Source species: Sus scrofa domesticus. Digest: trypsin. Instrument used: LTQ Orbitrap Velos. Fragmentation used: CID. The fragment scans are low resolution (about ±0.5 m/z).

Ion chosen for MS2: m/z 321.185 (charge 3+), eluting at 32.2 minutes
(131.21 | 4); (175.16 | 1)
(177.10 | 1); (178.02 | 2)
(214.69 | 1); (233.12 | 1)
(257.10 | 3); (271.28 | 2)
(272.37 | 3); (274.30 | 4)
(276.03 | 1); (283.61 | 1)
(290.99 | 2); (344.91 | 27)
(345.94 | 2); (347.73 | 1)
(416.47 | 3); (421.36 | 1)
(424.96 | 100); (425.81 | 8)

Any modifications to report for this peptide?
Yes. On the peptide: carbamidomethylation on C2.

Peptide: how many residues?
7 residues long.

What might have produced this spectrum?
IC(cam)FLRPR
Confidence: 0.99

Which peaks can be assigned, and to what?
272.37: y2 +PR; 271.28: y4²⁺ +LR; 344.91: y5²⁺ +F; 424.96: y6²⁺ +C(cam); 274.30: b2 +IC(cam)

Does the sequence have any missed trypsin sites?
The peptide contains none.